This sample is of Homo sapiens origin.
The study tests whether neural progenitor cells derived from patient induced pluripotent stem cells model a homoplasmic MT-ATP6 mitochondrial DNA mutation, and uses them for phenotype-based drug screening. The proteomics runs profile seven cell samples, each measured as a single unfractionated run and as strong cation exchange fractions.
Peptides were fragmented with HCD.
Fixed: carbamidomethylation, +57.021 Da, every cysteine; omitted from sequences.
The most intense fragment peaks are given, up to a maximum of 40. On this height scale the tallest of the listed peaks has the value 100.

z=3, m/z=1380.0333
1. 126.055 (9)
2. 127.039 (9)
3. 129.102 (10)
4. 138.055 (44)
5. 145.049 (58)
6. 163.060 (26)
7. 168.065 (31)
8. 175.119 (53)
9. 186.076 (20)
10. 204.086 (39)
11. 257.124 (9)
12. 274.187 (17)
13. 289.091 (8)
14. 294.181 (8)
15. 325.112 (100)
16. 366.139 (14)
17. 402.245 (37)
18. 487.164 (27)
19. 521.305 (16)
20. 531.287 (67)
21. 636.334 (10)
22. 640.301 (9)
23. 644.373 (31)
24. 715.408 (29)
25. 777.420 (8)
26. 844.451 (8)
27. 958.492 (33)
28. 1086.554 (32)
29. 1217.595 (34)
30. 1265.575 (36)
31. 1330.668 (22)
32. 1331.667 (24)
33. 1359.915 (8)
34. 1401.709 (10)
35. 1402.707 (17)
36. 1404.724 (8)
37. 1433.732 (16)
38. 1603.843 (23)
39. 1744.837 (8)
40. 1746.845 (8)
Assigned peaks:
175.119,y1 +R
274.187,y2 +V
402.245,y3 +Q
531.287,y4 +E
644.373,y5 +I
715.408,y6 +A
844.451,y7 +E
958.492,y8 +N
1086.554,y9 +Q
1217.595,y10 +M
Candidate sequences:
1. [+42.0106]-TKPTVNIDADQLLGTGPNWSTINQQSVMQNEAIEQVR 90%
Mods: acetylation on the N-terminus
Explained intensity: 35%
Backbone bonds with an ion: 10 of 36
Source protein: Endogenous retrovirus group K member 5 Gag polyprotein (ERVK-5, Q9HDB9)
Residues: 384-420
Organism: Homo sapiens
Precursor neutral mass: 4137.078 Da
Order not fixed by the main ion series: T1-V27